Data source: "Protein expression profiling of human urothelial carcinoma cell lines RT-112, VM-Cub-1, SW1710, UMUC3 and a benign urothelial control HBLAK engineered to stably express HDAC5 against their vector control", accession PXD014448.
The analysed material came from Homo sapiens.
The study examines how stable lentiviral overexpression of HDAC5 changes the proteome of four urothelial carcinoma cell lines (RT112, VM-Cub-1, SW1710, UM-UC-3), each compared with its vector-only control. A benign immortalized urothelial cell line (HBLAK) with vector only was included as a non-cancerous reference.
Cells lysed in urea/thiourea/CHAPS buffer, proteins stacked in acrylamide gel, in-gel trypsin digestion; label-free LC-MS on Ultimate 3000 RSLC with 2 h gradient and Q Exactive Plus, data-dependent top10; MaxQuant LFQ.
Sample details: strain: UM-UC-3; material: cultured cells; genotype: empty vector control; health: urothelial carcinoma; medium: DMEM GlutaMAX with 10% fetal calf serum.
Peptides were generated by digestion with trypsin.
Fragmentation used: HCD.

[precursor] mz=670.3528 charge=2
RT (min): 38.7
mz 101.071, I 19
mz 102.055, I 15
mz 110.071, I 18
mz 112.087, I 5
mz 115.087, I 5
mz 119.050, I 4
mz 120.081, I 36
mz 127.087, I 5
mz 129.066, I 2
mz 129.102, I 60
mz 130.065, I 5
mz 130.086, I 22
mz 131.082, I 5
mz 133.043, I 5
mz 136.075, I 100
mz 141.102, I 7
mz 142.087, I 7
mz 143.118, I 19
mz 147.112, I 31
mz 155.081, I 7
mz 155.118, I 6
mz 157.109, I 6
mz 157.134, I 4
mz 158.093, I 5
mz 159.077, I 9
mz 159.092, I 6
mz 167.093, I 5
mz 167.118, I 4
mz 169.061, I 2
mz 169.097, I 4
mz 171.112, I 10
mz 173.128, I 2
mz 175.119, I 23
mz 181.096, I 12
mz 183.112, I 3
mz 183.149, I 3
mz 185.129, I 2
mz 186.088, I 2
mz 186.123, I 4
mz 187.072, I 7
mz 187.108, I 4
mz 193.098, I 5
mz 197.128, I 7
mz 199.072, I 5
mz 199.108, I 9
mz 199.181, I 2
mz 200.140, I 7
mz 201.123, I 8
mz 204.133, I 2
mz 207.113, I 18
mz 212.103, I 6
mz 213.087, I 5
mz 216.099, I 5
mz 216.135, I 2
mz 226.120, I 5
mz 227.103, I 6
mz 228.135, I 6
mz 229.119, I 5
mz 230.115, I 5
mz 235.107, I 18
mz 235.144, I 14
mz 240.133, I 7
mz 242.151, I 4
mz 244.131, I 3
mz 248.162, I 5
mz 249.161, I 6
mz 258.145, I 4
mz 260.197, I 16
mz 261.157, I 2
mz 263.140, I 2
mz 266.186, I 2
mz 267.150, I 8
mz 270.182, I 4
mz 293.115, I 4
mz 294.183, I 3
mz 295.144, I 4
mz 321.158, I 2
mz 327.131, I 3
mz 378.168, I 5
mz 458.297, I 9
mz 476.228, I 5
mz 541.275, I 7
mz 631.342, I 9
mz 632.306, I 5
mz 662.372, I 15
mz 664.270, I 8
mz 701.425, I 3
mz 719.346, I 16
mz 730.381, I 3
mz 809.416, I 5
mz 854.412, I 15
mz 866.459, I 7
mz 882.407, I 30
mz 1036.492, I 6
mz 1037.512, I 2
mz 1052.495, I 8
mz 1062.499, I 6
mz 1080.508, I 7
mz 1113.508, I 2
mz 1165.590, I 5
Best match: [+57.0215]-RFDVSGYPTLK (0.30); or RFD[+57.0215]VSGYPTLK (0.20); or RFD[+57.0215]VSGYPTIK (0.20); or another sequence or form (0.30)
Measured neutral mass: 1338.691 Da
Ion assignments under the best match:
112.087  immonium R-NH3
120.081  immonium F
129.102  y1-H2O
130.086  y1-NH3
136.075  immonium Y
147.112  y1
260.197  y2
458.297  y4
476.228  b3
719.346  b6
854.412  a7
882.407  b7
1062.499  b9-H2O
1080.508  b9